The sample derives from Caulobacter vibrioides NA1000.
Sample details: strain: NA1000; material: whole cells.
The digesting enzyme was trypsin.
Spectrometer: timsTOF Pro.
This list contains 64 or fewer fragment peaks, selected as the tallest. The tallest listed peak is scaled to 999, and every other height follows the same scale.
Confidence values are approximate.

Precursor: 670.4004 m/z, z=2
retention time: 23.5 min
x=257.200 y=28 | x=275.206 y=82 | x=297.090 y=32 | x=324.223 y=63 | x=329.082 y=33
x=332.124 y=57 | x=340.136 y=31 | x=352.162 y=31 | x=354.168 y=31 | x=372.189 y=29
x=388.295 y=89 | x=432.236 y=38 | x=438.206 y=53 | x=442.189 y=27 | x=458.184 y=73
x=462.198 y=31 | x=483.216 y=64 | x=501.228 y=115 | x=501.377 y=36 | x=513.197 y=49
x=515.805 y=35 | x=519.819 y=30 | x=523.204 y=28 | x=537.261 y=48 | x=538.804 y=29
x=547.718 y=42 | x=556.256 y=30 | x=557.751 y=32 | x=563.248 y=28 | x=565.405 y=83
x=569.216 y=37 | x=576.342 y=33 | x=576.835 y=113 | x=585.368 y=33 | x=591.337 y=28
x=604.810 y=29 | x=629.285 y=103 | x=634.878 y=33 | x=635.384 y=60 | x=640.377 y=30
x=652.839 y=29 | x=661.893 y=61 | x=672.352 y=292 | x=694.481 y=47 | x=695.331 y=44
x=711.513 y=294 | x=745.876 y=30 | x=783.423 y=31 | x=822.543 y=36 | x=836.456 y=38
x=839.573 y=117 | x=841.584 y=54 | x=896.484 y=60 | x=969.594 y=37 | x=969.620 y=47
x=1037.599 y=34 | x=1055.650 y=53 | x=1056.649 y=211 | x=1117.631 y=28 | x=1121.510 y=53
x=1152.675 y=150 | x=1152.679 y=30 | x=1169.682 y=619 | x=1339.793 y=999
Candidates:
* AVNSEQPIIIKK (confidence 99%)
Chemical formula: C60H106N16O18; Mass error: -0.6 ppm; Matched intensity: 60%; Cleavages seen: 9 of 11; Protein match: Chemotaxis motB protein (CCNA_01644, A0A0H3C8L1); Taxon: Caulobacter vibrioides; Neutral mass: 1338.786 Da; Order not fixed by the main ion series: P7-I8
Peak annotations: 275.206 -> y(2), 388.295 -> y(3), 501.377 -> y(4), 711.513 -> y(6), 839.573 -> y(7), 1055.650 -> y(9), 1169.682 -> y(10), 634.878 -> y(11) 2+, 372.189 -> b(4), 501.228 -> b(5), 629.285 -> b(6), 694.481 -> y(6)-NH3, 822.543 -> y(7)-NH3, 519.819 -> y(9)-NH3 2+, 1152.675 -> y(10)-NH3, 576.342 -> y(10)-H2O 2+, 576.835 -> y(10)-NH3 2+, 483.216 -> b(5)-H2O, 661.893 -> precursor-NH3 2+, 1339.793 -> precursor, 565.405 -> internal PIIIK